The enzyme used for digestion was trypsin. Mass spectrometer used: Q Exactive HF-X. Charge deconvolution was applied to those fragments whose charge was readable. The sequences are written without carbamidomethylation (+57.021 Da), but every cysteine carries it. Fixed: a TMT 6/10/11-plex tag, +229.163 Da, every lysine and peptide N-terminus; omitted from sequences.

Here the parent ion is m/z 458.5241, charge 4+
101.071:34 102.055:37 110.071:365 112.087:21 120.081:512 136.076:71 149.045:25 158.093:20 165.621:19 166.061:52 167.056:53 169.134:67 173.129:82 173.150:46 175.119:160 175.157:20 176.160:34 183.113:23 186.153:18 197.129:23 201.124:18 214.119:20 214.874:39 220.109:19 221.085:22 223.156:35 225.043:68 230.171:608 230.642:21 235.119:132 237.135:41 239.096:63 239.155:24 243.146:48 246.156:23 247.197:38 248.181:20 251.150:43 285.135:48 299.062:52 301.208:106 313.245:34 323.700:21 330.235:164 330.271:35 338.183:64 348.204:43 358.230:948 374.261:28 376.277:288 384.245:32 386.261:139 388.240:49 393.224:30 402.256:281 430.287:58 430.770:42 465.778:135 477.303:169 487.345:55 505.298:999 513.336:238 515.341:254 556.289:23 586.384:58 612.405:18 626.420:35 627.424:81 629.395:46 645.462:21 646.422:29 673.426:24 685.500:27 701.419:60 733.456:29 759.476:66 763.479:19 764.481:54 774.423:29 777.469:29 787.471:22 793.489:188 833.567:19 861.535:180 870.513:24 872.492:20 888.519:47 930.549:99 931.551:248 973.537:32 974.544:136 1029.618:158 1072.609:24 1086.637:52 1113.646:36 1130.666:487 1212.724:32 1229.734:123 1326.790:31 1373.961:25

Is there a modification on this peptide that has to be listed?
No modification to report.

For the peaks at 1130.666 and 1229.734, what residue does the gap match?
A residue mass of 99.068, that of valine (V), matches the observed gap of 99.068.

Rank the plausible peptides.
QFPVTVHFNKR (confidence 0.99)

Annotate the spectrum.
101.071 imm(Q), 110.071 imm(H), 112.087 imm(R-NH3), 120.081 imm(F), 158.093 y1-NH3, 169.134 int. PV-CO, 173.129 int. VT-CO, 175.119 y1, 183.113 int. VT-H2O, 197.129 int. PV, 201.124 int. VT, 230.171 tag ion, 237.135 int. VH, 285.135 int. HF, 330.235 a1, 338.183 int. TVH, 358.230 b1, 465.778 y5^2, 477.303 a2, 505.298 b2, 629.395 y3-NH3, 646.422 y3, 673.426 a4, 701.419 b4, 793.489 y4, 930.549 y5, 1029.618 y6, 1113.646 y7-NH3, 1130.666 y7, 1229.734 y8, 1326.790 y9

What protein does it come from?
Probable ATP-dependent RNA helicase DHX37 (DHX37, Q8IY37), residues 436 to 446.

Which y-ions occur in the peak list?
y1, y3, y4, y5, y6, y7, y8 and y9.